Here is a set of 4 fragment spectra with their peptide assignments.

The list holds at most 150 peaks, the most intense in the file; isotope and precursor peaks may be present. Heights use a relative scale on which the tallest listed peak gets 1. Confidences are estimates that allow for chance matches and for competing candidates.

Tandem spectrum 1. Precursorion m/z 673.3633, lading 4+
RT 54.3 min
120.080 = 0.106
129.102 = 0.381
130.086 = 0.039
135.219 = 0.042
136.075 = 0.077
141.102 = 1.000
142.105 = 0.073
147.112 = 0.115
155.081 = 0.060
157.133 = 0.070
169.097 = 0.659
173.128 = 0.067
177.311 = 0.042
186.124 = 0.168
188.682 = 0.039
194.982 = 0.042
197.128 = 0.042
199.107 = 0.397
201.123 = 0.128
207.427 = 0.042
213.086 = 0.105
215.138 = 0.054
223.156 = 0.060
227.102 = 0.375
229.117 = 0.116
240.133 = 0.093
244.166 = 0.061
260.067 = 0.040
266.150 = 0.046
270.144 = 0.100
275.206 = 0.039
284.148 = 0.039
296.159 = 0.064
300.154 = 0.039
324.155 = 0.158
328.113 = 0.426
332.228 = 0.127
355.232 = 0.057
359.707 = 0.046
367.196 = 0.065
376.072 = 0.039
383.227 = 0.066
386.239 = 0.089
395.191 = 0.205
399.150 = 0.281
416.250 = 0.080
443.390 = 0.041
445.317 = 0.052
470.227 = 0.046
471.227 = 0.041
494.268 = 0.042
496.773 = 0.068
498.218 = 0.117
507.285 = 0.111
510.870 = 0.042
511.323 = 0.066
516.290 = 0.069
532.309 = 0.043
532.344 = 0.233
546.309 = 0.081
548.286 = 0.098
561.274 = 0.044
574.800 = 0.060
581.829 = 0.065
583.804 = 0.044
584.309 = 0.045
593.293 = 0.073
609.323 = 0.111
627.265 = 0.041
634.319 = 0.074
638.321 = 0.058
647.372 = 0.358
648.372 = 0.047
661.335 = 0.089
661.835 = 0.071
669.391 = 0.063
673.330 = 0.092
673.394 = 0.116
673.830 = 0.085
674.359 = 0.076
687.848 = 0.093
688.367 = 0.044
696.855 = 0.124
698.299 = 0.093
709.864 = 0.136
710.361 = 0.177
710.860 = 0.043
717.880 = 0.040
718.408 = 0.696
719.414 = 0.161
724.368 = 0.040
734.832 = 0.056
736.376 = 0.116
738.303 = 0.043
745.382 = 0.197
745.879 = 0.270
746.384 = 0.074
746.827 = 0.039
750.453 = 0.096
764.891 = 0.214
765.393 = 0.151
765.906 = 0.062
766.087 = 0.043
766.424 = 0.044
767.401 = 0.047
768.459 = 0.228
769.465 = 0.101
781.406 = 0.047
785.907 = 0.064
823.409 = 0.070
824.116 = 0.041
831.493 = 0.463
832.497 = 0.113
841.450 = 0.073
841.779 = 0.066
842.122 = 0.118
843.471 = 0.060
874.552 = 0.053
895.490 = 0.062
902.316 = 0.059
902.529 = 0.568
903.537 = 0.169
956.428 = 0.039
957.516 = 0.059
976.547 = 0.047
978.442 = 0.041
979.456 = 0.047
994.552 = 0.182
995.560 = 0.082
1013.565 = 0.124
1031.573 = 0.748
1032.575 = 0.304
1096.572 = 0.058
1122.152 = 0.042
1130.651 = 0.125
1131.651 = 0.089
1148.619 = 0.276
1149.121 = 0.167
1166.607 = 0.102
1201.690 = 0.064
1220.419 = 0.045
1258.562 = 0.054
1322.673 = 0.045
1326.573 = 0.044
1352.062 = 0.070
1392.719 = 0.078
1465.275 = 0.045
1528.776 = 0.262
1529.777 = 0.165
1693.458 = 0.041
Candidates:
* APPEPATLKGTVPDDAVEALADSLGKK | 0.99
Share of listed intensity explained: 70%
Protein match: Calpastatin (CAST, P20810)
Location: 418-444
Measured neutral mass: 2689.424 Da
Annotated peaks: 141.102 -> a2 | 1031.573 -> y10 | 718.408 -> y7 | 169.097 -> b2 | 902.529 -> y9 | 831.493 -> y8 | 328.113 -> int. PDD | 199.107 -> int. PE-CO | 129.102 -> y1-H2O | 227.102 -> int. PE | 647.372 -> y6 | 1032.575 -> y10 iso1 | 399.150 -> int. PDDA | 1148.619 -> y23²⁺ | 745.879 -> b15²⁺ iso1 | 1528.776 -> y15 | 532.344 -> y5 | 764.891 -> y15²⁺ | 395.191 -> b4 | 745.382 -> b15²⁺ | 903.537 -> y9 iso1 | 186.124 -> int. KG | 1149.121 -> y23²⁺ iso1 | 1529.777 -> y15 iso1 | 719.414 -> y7 iso1 | 324.155 -> int. PPE | 765.393 -> y15²⁺ iso1 | 201.123 -> int. TV | 332.228 -> y3 | 1130.651 -> y11 | 1013.565 -> y10-H2O | 498.218 -> int. PDDAV | 229.117 -> int. VE | 736.376 -> b15-H2O²⁺ | 147.112 -> y1 | 832.497 -> y8 iso1 | 507.285 -> y10-H2O²⁺ | 609.323 -> int. PEPATL | 213.086 -> int. PD | 270.144 -> int. PAT | 386.239 -> int. KGTV | 1131.651 -> y11 iso1 | 416.250 -> y8²⁺ | 746.384 -> b15²⁺ iso2 | 841.450 -> y25³⁺ | 142.105 -> a2 iso1 | 593.293 -> int. PPEPAT | 516.290 -> y10²⁺ | 173.128 -> int. TV-CO | 383.227 -> int. PATL | 841.779 -> y25³⁺ iso1 | 511.323 -> int. PATLK | 367.196 -> a4 | 581.829 -> b12²⁺ | 1201.690 -> y12 | 957.516 -> y19²⁺ | 215.138 -> int. TL | 445.317 -> y4 | 648.372 -> y6 iso1 | 266.150 -> b3 | 359.707 -> y7²⁺ | 766.424 -> y23³⁺ iso1 | 766.087 -> y23³⁺ | 197.128 -> int. VP | 627.265 -> int. PDDAVE | 275.206 -> y2 | 300.154 -> int. AVE | 130.086 -> y1-NH3

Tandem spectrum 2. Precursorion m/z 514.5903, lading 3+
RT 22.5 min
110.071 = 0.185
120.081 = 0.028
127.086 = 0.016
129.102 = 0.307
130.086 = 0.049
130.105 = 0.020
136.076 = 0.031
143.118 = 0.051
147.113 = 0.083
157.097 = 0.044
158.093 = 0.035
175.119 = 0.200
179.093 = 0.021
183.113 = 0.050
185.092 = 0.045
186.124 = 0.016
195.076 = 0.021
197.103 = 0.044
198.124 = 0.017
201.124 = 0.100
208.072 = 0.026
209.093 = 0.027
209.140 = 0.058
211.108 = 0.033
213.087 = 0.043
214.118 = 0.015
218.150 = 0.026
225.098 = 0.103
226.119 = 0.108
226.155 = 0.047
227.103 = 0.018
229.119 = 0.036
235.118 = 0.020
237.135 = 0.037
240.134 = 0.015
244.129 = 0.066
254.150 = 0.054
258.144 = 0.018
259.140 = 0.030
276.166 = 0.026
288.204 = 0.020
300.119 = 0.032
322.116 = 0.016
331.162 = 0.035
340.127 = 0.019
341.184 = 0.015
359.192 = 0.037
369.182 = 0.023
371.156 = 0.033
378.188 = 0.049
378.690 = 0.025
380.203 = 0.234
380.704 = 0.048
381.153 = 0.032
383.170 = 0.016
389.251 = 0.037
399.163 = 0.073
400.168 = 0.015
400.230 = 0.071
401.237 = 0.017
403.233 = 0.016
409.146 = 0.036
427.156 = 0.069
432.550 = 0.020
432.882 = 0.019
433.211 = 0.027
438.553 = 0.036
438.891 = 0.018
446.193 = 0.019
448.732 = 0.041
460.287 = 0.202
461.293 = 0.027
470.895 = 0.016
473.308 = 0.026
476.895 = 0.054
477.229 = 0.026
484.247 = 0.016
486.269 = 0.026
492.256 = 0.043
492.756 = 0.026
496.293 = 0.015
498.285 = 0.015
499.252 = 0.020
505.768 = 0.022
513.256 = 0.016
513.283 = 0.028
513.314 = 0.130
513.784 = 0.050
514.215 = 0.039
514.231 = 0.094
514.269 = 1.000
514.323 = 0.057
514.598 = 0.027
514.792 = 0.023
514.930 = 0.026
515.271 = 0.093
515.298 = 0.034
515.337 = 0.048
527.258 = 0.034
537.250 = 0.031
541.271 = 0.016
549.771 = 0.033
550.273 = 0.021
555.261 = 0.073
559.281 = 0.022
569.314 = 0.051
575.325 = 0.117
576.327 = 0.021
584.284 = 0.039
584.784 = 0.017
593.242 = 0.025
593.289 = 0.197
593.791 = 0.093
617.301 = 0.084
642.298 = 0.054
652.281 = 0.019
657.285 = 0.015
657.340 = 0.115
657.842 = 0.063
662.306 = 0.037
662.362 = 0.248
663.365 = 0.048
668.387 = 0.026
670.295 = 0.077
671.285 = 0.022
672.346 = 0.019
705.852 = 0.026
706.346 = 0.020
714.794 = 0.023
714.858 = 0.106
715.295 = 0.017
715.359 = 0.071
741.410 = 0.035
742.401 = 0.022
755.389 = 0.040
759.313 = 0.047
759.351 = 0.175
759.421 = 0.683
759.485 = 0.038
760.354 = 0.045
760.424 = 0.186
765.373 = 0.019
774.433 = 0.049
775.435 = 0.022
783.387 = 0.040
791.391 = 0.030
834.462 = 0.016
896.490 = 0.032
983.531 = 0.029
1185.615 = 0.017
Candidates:
* LDKSDSHPSDALTR | 0.99
Share of listed intensity explained: 24%
Protein match: Very long-chain specific acyl-CoA dehydrogenase, mitochondrial (ACADVL, P49748)
Location: 49-62
Measured neutral mass: 1540.749 Da
Annotated peaks: 380.203 -> y7²⁺ | 460.287 -> y4 | 175.119 -> y1 | 593.289 -> y11²⁺ | 110.071 -> imm H | 575.325 -> y5 | 201.124 -> a2 | 593.791 -> y11²⁺ iso1 | 427.156 -> int. SDSH | 476.895 -> y13³⁺ | 380.704 -> y7²⁺ iso1 | 492.256 -> y9²⁺ | 448.732 -> y8²⁺ | 389.251 -> y3 | 229.119 -> b2 | 438.553 -> y12³⁺ | 331.162 -> int. DKS | 158.093 -> y1-NH3 | 211.108 -> b2-H2O | 371.156 -> int. PSDA | 549.771 -> y10²⁺ | 300.119 -> int. PSD | 259.140 -> y2-NH3 | 461.293 -> y4 iso1 | 276.166 -> y2 | 492.756 -> y9²⁺ iso1 | 477.229 -> y13³⁺ iso1 | 559.281 -> b5 | 550.273 -> y10²⁺ iso1 | 576.327 -> y5 iso1 | 340.127 -> int. DSH | 438.891 -> y12³⁺ iso1 | 541.271 -> b5-H2O | 322.116 -> int. DSH-H2O | 186.124 -> y3-H2O²⁺

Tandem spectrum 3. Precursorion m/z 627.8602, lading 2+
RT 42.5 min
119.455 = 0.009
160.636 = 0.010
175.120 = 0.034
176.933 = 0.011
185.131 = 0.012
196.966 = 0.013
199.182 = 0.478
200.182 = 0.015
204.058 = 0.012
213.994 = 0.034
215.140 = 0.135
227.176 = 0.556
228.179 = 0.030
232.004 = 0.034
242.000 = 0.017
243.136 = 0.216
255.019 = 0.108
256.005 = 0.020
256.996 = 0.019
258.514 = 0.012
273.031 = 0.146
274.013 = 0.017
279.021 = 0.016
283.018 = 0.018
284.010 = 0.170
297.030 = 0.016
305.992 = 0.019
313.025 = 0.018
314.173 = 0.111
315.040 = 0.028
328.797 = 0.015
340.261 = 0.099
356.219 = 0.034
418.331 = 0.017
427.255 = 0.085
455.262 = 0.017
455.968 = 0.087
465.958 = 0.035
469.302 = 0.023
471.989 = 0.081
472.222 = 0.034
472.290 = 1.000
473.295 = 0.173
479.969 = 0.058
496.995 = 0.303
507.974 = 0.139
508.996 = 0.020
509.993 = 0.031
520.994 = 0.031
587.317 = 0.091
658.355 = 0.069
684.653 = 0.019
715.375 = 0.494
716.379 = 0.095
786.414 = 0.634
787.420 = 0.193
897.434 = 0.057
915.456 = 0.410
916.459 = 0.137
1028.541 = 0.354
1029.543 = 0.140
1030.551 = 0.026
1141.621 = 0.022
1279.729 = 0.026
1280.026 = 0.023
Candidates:
* LLLEAGADPSLR | 0.99
Share of listed intensity explained: 76%
Protein match: Ankyrin repeat domain-containing protein 29 (ANKRD29, Q8N6D5)
Location: 261-272
Measured neutral mass: 1253.706 Da
Annotated peaks: 472.290 -> y4 | 786.414 -> y8 | 227.176 -> b2 | 715.375 -> y7 | 199.182 -> a2 | 915.456 -> y9 | 1028.541 -> y10 | 243.136 -> int. LE | 787.420 -> y8 iso1 | 473.295 -> y4 iso1 | 1029.543 -> y10 iso1 | 916.459 -> y9 iso1 | 215.140 -> int. LE-CO | 314.173 -> int. LEA | 340.261 -> b3 | 716.379 -> y7 iso1 | 587.317 -> y5 | 427.255 -> int. LLEA | 658.355 -> y6 | 175.120 -> y1 | 356.219 -> int. LLE | 228.179 -> b2 iso1 | 1030.551 -> y10 iso2 | 469.302 -> b4 | 1141.621 -> y11 | 455.262 -> y4-NH3

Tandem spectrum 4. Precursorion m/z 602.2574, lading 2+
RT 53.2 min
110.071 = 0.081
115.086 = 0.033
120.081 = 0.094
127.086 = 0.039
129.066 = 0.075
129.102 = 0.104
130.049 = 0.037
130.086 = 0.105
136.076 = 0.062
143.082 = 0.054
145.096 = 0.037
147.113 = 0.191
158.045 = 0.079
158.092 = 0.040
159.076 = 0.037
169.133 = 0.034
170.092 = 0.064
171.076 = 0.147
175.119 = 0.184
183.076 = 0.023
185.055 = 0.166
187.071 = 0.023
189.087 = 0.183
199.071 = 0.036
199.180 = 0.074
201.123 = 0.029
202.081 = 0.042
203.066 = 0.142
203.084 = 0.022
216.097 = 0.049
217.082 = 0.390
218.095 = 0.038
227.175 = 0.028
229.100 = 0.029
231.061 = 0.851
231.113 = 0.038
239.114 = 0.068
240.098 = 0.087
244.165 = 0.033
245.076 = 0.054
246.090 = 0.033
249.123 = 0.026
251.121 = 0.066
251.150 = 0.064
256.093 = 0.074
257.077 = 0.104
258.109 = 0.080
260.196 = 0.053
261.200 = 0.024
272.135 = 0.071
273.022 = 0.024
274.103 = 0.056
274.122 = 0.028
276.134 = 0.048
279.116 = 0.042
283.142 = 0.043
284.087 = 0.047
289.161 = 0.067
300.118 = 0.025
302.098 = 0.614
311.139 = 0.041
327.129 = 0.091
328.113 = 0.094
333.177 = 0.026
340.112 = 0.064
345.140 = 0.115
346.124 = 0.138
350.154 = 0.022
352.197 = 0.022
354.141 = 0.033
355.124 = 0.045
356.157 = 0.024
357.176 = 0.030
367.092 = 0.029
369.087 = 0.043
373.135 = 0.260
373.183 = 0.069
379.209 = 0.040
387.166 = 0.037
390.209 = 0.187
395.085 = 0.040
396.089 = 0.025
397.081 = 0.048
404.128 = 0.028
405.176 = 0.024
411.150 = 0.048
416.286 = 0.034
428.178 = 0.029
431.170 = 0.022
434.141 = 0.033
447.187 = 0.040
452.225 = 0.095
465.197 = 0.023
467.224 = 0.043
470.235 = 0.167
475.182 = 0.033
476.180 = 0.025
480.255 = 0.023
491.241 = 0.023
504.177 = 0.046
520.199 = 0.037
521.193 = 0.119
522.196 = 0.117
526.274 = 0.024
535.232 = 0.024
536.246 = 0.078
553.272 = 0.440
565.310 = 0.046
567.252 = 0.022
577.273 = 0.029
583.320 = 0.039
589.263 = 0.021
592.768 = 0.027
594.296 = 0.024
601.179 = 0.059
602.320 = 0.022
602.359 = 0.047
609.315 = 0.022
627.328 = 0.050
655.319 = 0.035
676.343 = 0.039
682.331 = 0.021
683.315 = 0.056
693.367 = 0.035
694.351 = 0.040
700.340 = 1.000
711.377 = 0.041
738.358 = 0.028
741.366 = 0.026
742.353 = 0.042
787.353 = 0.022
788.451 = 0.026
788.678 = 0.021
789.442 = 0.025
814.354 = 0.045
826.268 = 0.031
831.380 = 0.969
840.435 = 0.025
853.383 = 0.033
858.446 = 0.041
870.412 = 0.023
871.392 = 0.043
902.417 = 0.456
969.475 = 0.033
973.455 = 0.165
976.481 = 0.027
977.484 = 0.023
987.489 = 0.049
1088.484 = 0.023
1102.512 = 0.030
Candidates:
* N[Deamidated]DAAMFYTNR | 0.99
Share of listed intensity explained: 54%
Protein match: Adenylyl cyclase-associated protein 1 (CAP1, Q01518)
Location: 158-167
Measured neutral mass: 1202.500 Da
Annotated peaks: 700.340 -> y5 | 831.380 -> y6 | 231.061 -> b2 | 302.098 -> b3 | 902.417 -> y7 | 553.272 -> y4 | 373.135 -> b4 | 390.209 -> y3 | 175.119 -> y1 | 973.455 -> y8 | 203.066 -> a2 | 345.140 -> a4 | 120.081 -> imm F | 258.109 -> int. DAA | 536.246 -> y4-NH3 | 272.135 -> y2-NH3 | 373.183 -> y3-NH3 | 289.161 -> y2 | 251.121 -> int. MF-CO | 136.076 -> imm Y | 683.315 -> y5-NH3 | 274.103 -> a3 | 143.082 -> int. AA | 216.097 -> int. TN | 284.087 -> b3-H2O | 504.177 -> b5 | 355.124 -> b4-H2O | 814.354 -> y6-NH3 | 283.142 -> int. FY-CO | 279.116 -> int. MF | 311.139 -> int. FY | 158.092 -> y1-NH3 | 159.076 -> int. DA-CO | 115.086 -> int. AA-CO | 274.122 -> int. AAM | 476.180 -> a5 | 187.071 -> int. DA | 1088.484 -> y9 | 203.084 -> int. AM | 350.154 -> int. AMF | 682.331 -> y5-H2O

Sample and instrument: Sampled organism(s): Homo sapiens. MS/MS fragmentation: HCD.